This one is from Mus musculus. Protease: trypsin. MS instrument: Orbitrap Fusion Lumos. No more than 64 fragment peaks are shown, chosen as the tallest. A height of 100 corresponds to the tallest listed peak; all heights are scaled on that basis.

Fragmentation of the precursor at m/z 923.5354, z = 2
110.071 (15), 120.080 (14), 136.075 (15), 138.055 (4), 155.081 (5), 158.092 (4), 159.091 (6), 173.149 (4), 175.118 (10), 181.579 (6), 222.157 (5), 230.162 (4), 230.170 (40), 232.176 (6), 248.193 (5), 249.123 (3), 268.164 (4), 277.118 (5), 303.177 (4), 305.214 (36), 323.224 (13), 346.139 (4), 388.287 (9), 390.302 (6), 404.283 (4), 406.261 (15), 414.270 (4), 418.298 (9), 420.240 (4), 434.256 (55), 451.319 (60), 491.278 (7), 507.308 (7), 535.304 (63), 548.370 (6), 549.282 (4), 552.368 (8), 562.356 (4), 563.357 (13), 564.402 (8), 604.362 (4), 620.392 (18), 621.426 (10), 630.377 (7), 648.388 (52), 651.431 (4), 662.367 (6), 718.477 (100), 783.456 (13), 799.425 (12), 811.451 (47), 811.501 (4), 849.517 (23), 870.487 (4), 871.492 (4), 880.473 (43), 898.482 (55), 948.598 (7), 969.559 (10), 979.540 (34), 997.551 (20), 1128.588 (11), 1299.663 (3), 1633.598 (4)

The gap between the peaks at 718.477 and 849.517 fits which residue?
The gap comes to 131.040. The residue that fits is methionine (M), residue mass 131.040.

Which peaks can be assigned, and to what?
451.319 y1+ | 564.402 y2+ | 621.426 y3+ | 718.477 y4+ | 849.517 y5+ | 434.256 b1+ | 535.304 b2+ | 648.388 b3+ | 811.451 b4+ | 898.482 b5+ | 997.551 b6+ | 1128.588 b7+ | 630.377 b3-H2O+ | 880.473 b5-H2O+ | 979.540 b6-H2O+ | 406.261 a1+ | 507.308 a2+ | 620.392 a3+ | 783.456 a4+ | 870.487 a5+ | 969.559 a6+ | 155.081 internal PG | 268.164 internal PGL | 136.075 imm(Y) | 305.214 intact tag | 871.492 a5+ 13C

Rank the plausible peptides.
[TMTpro]-ETLYSVMPGLK[TMTpro], 0.99

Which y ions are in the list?
y1, y2, y3, y4 and y5.

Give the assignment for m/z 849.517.
m/z 849.517 is assigned as y5+, that is, the last 5 residues (MPGLK), charge 1+.